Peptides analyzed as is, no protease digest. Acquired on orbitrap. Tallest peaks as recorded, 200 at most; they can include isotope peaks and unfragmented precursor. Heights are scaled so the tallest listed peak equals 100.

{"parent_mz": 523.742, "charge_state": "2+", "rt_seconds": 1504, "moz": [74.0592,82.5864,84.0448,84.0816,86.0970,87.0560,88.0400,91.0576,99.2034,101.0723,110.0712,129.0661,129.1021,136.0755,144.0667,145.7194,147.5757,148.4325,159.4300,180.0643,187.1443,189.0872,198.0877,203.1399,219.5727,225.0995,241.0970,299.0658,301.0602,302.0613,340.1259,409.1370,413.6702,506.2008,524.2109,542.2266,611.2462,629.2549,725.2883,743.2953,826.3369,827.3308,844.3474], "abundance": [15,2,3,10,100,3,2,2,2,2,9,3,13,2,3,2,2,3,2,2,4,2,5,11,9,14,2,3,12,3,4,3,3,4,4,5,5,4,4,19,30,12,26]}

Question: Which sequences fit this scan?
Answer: SHDTTSNTLA (confidence 0.99)

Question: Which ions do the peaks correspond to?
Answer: 86.0970 is imm. L/I; 826.3369 is b8-H2O; 844.3474 is b8; 743.2953 is b7; 74.0592 is imm. T; 225.0995 is b2; 203.1399 is y2; 110.0712 is imm. H; 611.2462 is b6-H2O; 542.2266 is b5; 725.2883 is b7-H2O; 629.2549 is b6; 340.1259 is b3; 413.6702 is b8-H2O 2+; 87.0560 is imm. N; 88.0400 is imm. D; 189.0872 is internal TS

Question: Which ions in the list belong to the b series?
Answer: b2, b3, b5, b6, b7 and b8.